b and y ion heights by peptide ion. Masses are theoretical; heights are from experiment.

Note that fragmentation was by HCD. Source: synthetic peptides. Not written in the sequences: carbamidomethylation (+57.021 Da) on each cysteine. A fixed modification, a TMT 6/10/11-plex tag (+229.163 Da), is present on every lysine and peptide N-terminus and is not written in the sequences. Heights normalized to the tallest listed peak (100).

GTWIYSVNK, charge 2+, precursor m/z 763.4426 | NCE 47
• {287.192, 44} (b(1))
• {376.276, 27} (y(1))
• {388.239, 100} (b(2))
• {490.319, 20} (y(2))
• {574.319, 65} (b(3))
• {589.387, 7} (y(3))
• {676.419, 9} (y(4))
• {687.403, 26} (b(4))
• {839.482, 5} (y(5))
• {850.466, 9} (b(5))
• {937.498, 4} (b(6))
• {952.567, 1} (y(6))

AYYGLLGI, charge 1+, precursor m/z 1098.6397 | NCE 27
• {301.207, 20} (b(1))
• {302.207, 7} (y(3))
• {464.271, 30} (b(2))
• {472.313, 1} (y(5))
• {627.334, 23} (b(3))
• {684.355, 20} (b(4))
• {797.440, 37} (b(5))
• {798.440, 100} (y(7))
• {910.524, 26} (b(6))
• {967.545, 5} (b(7))

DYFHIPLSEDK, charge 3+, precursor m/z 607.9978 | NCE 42
• {345.197, 37} (b(1))
• {376.276, 64} (y(1))
• {396.698, 21} (b(4)^2+)
• {453.240, 1} (b(5)^2+)
• {459.261, 3} (y(6)^2+)
• {491.303, 19} (y(2))
• {508.260, 69} (b(2))
• {620.345, 10} (y(3))
• {655.329, 100} (b(3))
• {707.377, 37} (y(4))
• {792.388, 23} (b(4))
• {820.461, 11} (y(5))
• {905.472, 1} (b(5))
• {917.514, 18} (y(6))

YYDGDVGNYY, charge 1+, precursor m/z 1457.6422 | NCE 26
• {393.234, 12} (b(1))
• {556.297, 14} (b(2))
• {671.324, 81} (b(3))
• {728.345, 7} (b(4))
• {843.372, 100} (b(5))
• {942.441, 49} (b(6))
• {999.462, 21} (b(7))
• {1065.416, 5} (y(9))
• {1113.505, 45} (b(8))
• {1276.568, 50} (b(9))

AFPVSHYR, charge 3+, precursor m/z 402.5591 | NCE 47
• {175.119, 20} (y(1))
• {238.124, 3} (y(3)^2+)
• {301.207, 100} (b(1))
• {338.182, 11} (y(2))
• {448.276, 55} (b(2))
• {475.241, 3} (y(3))
• {562.273, 6} (y(4))
• {661.342, 1} (y(5))

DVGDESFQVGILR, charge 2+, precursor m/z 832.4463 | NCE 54
• {175.119, 50} (y(1))
• {288.203, 6} (y(2))
• {345.197, 100} (b(1))
• {401.287, 1} (y(3))
• {444.266, 18} (b(2))
• {458.309, 3} (y(4))
• {501.287, 16} (b(3))
• {557.377, 2} (y(5))
• {616.314, 82} (b(4))
• {745.357, 29} (b(5))
• {832.389, 15} (b(6))
• {979.457, 2} (b(7))

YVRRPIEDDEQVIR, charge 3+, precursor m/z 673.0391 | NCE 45
• {175.119, 100} (y(1))
• {288.203, 7} (y(2))
• {387.271, 4} (y(3))
• {393.234, 21} (b(1))
• {402.756, 4} (b(4)^2+)
• {492.302, 17} (b(2))
• {515.330, 11} (y(4))
• {572.345, 8} (b(7)^2+)
• {629.859, 15} (b(8)^2+)
• {644.373, 33} (y(5))
• {648.403, 5} (b(3))
• {687.372, 30} (b(9)^2+)
• {751.894, 7} (b(10)^2+)
• {759.400, 21} (y(6))
• {815.923, 6} (b(11)^2+)
• {874.427, 10} (y(7))
• {1003.469, 12} (y(8))
• {1213.606, 20} (y(10))

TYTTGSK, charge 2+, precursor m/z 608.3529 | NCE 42
• {331.218, 100} (b(1))
• {376.276, 75} (y(1))
• {463.308, 37} (y(2))
• {494.281, 54} (b(2))
• {520.329, 70} (y(3))
• {595.329, 48} (b(3))
• {621.377, 67} (y(4))
• {696.377, 37} (b(4))
• {722.425, 61} (y(5))
• {753.398, 22} (b(5))
• {840.430, 27} (b(6))
• {885.488, 54} (y(6))

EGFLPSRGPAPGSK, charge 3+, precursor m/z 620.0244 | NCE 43
• {309.195, 19} (y(4)^2+)
• {359.213, 31} (b(1))
• {376.276, 21} (y(1))
• {416.234, 31} (b(2))
• {499.801, 2} (y(8)^2+)
• {508.790, 10} (b(7)^2+)
• {520.329, 32} (y(3))
• {537.301, 3} (b(8)^2+)
• {563.303, 89} (b(3))
• {591.843, 13} (y(10)^2+)
• {617.382, 100} (y(4))
• {621.346, 5} (b(10)^2+)
• {648.385, 24} (y(11)^2+)
• {676.387, 74} (b(4))
• {688.419, 11} (y(5))
• {698.383, 3} (b(12)^2+)
• {721.919, 2} (y(12)^2+)
• {741.899, 3} (b(13)^2+)
• {750.430, 18} (y(13)^2+)
• {773.440, 2} (b(5))
• {785.472, 8} (y(6))
• {842.493, 21} (y(7))
• {860.472, 6} (b(6))
• {1182.679, 4} (y(10))

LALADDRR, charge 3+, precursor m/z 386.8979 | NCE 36
• {166.114, 41} (y(2)^2+)
• {175.119, 62} (y(1))
• {223.627, 100} (y(3)^2+)
• {281.141, 3} (y(4)^2+)
• {316.659, 2} (y(5)^2+)
• {331.220, 8} (y(2))
• {343.254, 36} (b(1))
• {373.201, 3} (y(6)^2+)
• {408.720, 10} (y(7)^2+)
• {414.291, 59} (b(2))
• {446.247, 2} (y(3))
• {527.375, 23} (b(3))
• {598.413, 5} (b(4))
• {632.311, 2} (y(5))
• {713.440, 17} (b(5))
• {828.466, 3} (b(6))